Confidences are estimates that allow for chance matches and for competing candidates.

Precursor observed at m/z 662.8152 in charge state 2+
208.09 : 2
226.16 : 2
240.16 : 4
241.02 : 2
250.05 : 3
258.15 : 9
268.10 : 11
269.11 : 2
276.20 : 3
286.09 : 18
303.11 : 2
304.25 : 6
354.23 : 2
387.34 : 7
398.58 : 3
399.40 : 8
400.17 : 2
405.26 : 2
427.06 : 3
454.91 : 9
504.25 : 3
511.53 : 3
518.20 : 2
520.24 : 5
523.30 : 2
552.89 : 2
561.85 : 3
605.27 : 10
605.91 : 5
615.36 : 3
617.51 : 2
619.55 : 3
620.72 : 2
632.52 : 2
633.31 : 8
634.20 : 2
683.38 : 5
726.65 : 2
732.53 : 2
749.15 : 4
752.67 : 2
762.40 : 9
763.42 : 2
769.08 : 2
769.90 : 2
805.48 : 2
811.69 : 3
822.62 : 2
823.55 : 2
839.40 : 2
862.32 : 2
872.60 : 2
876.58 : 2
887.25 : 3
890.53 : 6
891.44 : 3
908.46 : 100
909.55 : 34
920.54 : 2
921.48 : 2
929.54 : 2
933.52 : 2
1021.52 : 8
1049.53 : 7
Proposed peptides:
- DSTIPKYDEEK (prob. 99%)
Chemical formula: C57H89N13O23
Theoretical neutral mass: 1323.6194 Da
Backbone bonds with an ion: 8 of 10
Stretches of unproven order: P5-K6, E10-K11
Peak assignments:
y3 +EEK 405.26
y4 +D 520.24
y5 +Y 683.38
y7 +PK 908.46
y7++ 454.91
y9++ +TI 561.85
y10++ +S 605.27
b3 +DST 304.25
b7 805.48
b9 +DE 1049.53
y2-H2O 258.15
y7-H2O 890.53
b3-H2O 286.09
b4-H2O 399.40
y7 M+1 909.55

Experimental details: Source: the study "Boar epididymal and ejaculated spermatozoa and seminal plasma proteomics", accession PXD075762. The sample under study is from Sus scrofa domesticus. Conditions of this sample: strain: Pietrain; material: epididymal spermatozoa; health: mature fertile; fraction: gel band 17; extract: SDS extraction, SDS-PAGE in-gel tryptic digest. The digesting enzyme was trypsin. Spectra were acquired by CID fragmentation; the instrument was LTQ Orbitrap Velos. Expect fragment mass errors of up to 0.5 m/z.